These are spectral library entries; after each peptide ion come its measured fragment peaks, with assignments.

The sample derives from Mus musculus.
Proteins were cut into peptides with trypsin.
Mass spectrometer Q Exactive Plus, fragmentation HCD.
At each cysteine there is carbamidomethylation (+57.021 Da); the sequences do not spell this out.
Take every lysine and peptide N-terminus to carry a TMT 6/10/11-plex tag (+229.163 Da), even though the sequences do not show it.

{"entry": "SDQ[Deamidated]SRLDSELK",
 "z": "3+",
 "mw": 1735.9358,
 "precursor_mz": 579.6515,
 "x": [101.0713, 102.0552, 110.0715, 114.0915, 119.0816, 120.0808, 136.0755, 144.0653, 165.0691, 175.1185, 176.1595, 190.0528, 195.0762, 197.1279, 212.1025, 213.0869, 215.1385, 225.1228, 227.1136, 230.1132, 230.1697, 243.1335, 245.1802, 263.1910, 271.1282, 276.1006, 337.0880, 341.1449, 354.1654, 364.2206, 364.7231, 376.2748, 396.2148, 401.1479, 402.7052, 424.7257, 432.2281, 463.3073, 473.3281, 477.3225, 482.2419, 489.3585, 491.3019, 504.3329, 516.7611, 561.2707, 581.3942, 588.8414, 601.3496, 618.3699, 619.3109, 624.7984, 653.3626, 654.3643, 690.3451, 705.4323, 754.8914, 787.3749, 789.9092, 790.4086, 791.4149, 820.4587, 848.4456, 962.4860],
 "abundance": [0.14, 0.10, 0.22, 0.75, 0.10, 0.17, 0.47, 0.07, 0.12, 0.12, 0.06, 0.20, 0.08, 0.14, 0.09, 0.07, 0.09, 0.09, 0.06, 0.21, 0.78, 0.25, 0.10, 0.07, 0.18, 0.16, 0.06, 0.06, 0.06, 0.07, 0.08, 1.00, 0.11, 0.06, 0.12, 0.07, 0.28, 0.07, 0.08, 0.06, 0.06, 0.22, 0.22, 0.12, 0.34, 0.20, 0.07, 0.19, 0.07, 0.11, 0.09, 0.08, 0.13, 0.33, 0.08, 0.27, 0.06, 0.11, 0.08, 0.29, 0.34, 0.12, 0.06, 0.06],
 "ann": ["", "imm(E)", "", "", "", "", "", "", "", "", "", "", "", "", "", "", "", "", "", "", "intact tag", "", "y2²⁺", "", "", "", "", "", "", "", "", "y1", "", "", "b5²⁺", "", "b2", "", "", "", "", "y2", "", "", "b7²⁺", "b3", "", "y8²⁺", "", "", "", "b9²⁺", "y9²⁺", "", "", "y4", "", "b5-NH3", "", "", "", "y5", "", ""]}
Assignment confidence: 0.99

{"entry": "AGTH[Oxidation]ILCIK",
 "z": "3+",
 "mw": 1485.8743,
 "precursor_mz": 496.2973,
 "x": [101.0710, 110.0714, 116.0163, 120.0806, 133.0427, 135.0384, 136.0753, 161.0374, 176.1590, 183.1122, 188.1585, 212.1023, 222.1231, 229.0994, 230.1694, 246.1261, 248.1797, 265.6774, 273.2113, 274.1201, 297.6624, 301.2061, 306.6672, 312.1292, 318.1934, 325.1979, 329.2374, 349.2115, 358.2274, 363.2088, 375.2717, 376.2742, 382.1587, 400.2928, 408.7701, 431.2803, 433.2944, 443.3157, 459.2742, 465.3127, 471.3115, 476.3014, 484.3557, 489.3583, 490.3169, 498.3524, 515.8352, 530.3473, 548.3848, 562.3828, 584.3357, 605.3483, 611.3260, 612.3281, 623.8713, 632.3524, 633.3451, 649.3876, 697.4161, 725.4114, 762.4716, 810.5008, 838.4942, 844.4362],
 "abundance": [0.04, 0.06, 0.07, 0.40, 0.30, 0.05, 0.08, 0.03, 0.03, 0.04, 0.04, 0.03, 0.03, 0.04, 0.49, 0.15, 0.15, 0.05, 0.05, 0.04, 0.05, 0.14, 0.10, 0.03, 0.09, 0.03, 0.03, 0.05, 0.18, 0.03, 0.04, 1.00, 0.11, 0.09, 0.04, 0.04, 0.07, 0.07, 0.11, 0.03, 0.14, 0.09, 0.06, 0.54, 0.04, 0.05, 0.05, 0.08, 0.03, 0.06, 0.06, 0.04, 0.03, 0.89, 0.03, 0.06, 0.04, 0.33, 0.32, 0.34, 0.05, 0.09, 0.14, 0.06],
 "ann": ["", "imm(H)", "", "", "imm(C(cam))", "", "", "", "", "", "", "", "", "", "intact tag", "LC-CO internal", "", "", "a1", "LC internal", "b4-H2O²⁺", "b1", "b4²⁺", "GTH[Oxidation] internal", "", "y3²⁺", "", "", "b2", "b5²⁺", "", "y1", "", "", "", "a3", "", "", "b3", "", "", "", "", "y2", "", "", "", "", "", "", "a4", "", "", "b4", "", "", "", "y3", "a5", "b5", "y4", "a6", "b6", ""]}
Assignment confidence: 0.90